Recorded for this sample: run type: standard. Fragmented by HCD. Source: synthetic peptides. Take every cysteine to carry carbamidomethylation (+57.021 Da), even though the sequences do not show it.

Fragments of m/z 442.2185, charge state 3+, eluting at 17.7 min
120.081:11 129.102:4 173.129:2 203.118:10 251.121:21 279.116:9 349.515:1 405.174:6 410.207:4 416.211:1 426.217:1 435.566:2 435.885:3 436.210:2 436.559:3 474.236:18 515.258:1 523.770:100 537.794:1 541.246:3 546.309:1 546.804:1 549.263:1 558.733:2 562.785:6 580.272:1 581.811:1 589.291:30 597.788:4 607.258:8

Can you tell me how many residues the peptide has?
11 residues long.

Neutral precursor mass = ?
Computed: 1323.634 Da. Method: (m/z − 1.00728) × 3.

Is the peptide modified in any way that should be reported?
No.

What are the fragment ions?
549.263 -> y5, 410.207 -> y7(2+) +NR, 474.236 -> y8(2+) +Q, 523.770 -> y9(2+) +V, 349.515 -> y9(3+), 589.291 -> y10(2+) +M, 279.116 -> b2 +FM, 515.258 -> y9-17(2+), 251.121 -> a2, 120.081 -> imm. F

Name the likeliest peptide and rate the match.
FMVQNRSASER
How sure: 99%